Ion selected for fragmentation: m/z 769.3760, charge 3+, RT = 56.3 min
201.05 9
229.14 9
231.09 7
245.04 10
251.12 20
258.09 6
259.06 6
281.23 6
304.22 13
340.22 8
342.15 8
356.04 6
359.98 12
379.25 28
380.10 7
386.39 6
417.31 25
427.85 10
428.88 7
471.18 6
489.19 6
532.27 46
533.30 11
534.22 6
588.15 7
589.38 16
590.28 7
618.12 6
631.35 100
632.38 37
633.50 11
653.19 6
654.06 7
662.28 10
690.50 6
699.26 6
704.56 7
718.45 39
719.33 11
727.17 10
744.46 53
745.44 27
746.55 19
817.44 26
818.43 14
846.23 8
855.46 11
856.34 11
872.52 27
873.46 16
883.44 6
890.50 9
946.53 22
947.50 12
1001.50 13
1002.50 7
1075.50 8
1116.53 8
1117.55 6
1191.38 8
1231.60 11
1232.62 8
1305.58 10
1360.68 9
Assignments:
y2 304.22
y3 417.31
y4 532.27
y5 631.35
y6 744.46
y7 872.52
y8 1001.50
y9 1116.53
y10 1231.60
y11 1360.68
b2 251.12
b3 379.25
b5 589.38
b6 718.45
b6²⁺ 359.98
b7 817.44
b8 946.53
b9 1075.50
b11 1305.58
b11²⁺ 653.19
y7-NH3 855.46
a6 690.50
b3+i 380.10
y4+i 533.30
b5+i 590.28
y5+i 632.38
b6+i 719.33
b7+i 818.43
y7+i 873.46
b8+i 947.50
y8+i 1002.50
y9+i 1117.55
y10+i 1232.62
Sequences that fit:
- LHQPIEVEEDDEQIVDLER (prob. 0.99)
Modifications: none | Formula: C98H156N26O38 | Calculated monoisotopic mass: 2305.1074 Da | Matched intensity: 71% | Residues whose order the peaks leave open: L1-H2, P4-I5, E18-R19

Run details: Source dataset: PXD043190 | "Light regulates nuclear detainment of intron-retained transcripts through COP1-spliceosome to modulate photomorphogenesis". In terms of species, the sample is from Arabidopsis thaliana. The sample: genotype: DCS6 overexpression (YFP tag); treatment: immunoprecipitation bait DCS6 (YFP tag). The digesting enzyme was trypsin. The mass spectrometer used was Orbitrap Fusion, with HCD as the fragmentation method. Fragment masses are of low resolution, good to about 0.5 m/z.